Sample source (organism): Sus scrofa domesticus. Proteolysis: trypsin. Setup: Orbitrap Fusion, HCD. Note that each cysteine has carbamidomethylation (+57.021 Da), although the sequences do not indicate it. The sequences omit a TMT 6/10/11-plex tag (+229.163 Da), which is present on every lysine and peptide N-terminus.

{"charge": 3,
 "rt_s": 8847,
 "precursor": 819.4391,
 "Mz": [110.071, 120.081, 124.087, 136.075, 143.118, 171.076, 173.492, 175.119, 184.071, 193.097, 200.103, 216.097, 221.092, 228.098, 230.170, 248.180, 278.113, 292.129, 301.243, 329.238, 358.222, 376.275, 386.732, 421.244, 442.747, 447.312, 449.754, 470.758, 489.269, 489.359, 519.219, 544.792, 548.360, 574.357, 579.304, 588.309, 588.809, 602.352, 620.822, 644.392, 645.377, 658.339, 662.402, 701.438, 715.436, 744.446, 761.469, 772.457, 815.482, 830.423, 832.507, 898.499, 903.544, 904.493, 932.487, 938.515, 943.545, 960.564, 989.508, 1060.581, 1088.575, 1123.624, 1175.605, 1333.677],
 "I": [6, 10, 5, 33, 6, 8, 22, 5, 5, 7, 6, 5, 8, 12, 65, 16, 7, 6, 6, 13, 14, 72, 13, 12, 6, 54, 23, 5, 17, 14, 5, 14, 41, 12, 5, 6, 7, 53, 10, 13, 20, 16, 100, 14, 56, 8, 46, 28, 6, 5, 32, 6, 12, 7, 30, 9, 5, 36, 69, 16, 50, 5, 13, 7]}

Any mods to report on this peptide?
No modifications to list.

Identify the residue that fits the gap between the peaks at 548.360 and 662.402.
A residue mass of 114.043, that of asparagine (N), matches the observed gap of 114.042.

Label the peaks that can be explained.
136.075,immonium Y
193.097,int(GY-28)
200.103,int(GAA)
216.097,int(NT)
221.092,int(GY)
230.170,whole tag
278.113,int(GYG)
292.129,int(YGA)
301.243,a1
329.238,b1
376.275,y1
447.312,y2
489.269,b2
548.360,y3
574.357,a3
602.352,b3
644.392,y4-18
645.377,y4-17
662.402,y4
715.436,b4
744.446,y5-17
761.469,y5
772.457,b5
815.482,y6-17
832.507,y6
903.544,y7
904.493,a6
932.487,b6
943.545,y8-17
960.564,y8
989.508,b7
1060.581,a8
1088.575,b8
1123.624,y9
1175.605,b9
1333.677,b11

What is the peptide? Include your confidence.
- VCLLGCGVSTGYGAAVNTAK, probability 99%

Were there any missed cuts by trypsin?
Missed cleavages: none.

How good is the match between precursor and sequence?
Calculated m/z: 819.4396; error: -0.6 ppm.

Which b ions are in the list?
b1, b2, b3, b4, b5, b6, b7, b8, b9 and b11.

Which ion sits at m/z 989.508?
Ion: b7. m/z: 989.508. Corresponds to the first 7 residues (VCLLGCG), charge 1+.